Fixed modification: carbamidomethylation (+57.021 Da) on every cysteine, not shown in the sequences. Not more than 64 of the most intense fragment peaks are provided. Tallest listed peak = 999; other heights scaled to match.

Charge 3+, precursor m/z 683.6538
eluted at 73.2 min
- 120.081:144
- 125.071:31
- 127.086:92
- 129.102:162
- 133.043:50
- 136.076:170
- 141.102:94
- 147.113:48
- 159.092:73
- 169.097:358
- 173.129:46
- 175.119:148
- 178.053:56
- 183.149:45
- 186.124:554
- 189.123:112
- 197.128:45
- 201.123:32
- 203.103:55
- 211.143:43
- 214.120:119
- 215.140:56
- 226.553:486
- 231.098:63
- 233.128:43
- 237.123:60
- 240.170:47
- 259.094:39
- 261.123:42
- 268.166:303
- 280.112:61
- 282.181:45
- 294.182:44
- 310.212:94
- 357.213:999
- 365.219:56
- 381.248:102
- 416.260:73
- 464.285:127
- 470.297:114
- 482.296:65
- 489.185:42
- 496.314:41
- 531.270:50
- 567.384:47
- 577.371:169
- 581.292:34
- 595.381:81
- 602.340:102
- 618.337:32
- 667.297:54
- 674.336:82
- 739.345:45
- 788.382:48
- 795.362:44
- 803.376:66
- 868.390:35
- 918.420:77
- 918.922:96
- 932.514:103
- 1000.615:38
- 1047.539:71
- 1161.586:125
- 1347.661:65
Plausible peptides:
1) NVTEEEWNDW(ox)KWQLR 0.50
2) NVTEEEWNDWKW(ox)QLR 0.20
3) something unlisted 0.30
Annotation (best match): 159.092 is imm. W; 175.119 is y1; 186.124 is a2; 214.120 is b2; 357.213 is y5-NH3^2; 416.260 is y3; 489.185 is int. TEEE; 581.292 is y8^2; 602.340 is y4; 674.336 is y9^2; 803.376 is y11^2; 918.420 is y13^2; 918.922 is y13^2 isotope; 932.514 is y6; 1047.539 is y7; 1161.586 is y8; 1347.661 is y9

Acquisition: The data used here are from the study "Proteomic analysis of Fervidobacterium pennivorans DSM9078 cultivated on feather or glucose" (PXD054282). Biological source: Fervidobacterium pennivorans DSM 9078. Digestion protease: trypsin. Instrument | Orbitrap Exploris 480.